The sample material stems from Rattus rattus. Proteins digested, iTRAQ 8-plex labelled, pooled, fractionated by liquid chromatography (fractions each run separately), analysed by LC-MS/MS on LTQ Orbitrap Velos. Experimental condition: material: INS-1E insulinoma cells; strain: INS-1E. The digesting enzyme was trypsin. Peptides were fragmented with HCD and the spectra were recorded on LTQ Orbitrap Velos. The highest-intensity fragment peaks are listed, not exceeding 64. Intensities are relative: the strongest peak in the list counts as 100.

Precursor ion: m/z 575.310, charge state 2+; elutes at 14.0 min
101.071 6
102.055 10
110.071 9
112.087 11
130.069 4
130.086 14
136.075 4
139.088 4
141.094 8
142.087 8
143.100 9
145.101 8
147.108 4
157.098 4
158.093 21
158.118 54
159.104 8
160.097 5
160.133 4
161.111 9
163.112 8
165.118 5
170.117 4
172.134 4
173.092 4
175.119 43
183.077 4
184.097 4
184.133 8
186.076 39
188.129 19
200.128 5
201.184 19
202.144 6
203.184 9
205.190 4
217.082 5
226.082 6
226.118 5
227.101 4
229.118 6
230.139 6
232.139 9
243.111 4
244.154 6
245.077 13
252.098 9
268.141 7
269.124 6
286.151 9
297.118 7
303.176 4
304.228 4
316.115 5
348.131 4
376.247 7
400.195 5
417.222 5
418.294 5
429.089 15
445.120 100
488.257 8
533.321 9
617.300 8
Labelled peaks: 175.119 (y(1)), 303.176 (y(2)), 417.222 (y(3)), 488.257 (y(4)), 617.300 (y(5)), 418.294 (b(1)), 533.321 (b(2)), 158.093 (y(1)-NH3), 286.151 (y(2)-NH3), 400.195 (y(3)-NH3), 101.071 (Q immonium), 102.055 (E immonium), 112.087 (R-NH3 immonium)
Best candidate: [iTRAQ8plex]-IDEANQR, 99%
Modified residues: an iTRAQ 8-plex tag on the N-terminus; Molecular formula: C40[13C]7H80N15[15N]O17; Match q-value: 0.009; Source protein: Synaptosomal-associated protein 25 (Snap25, P60881); Order taken from the database: none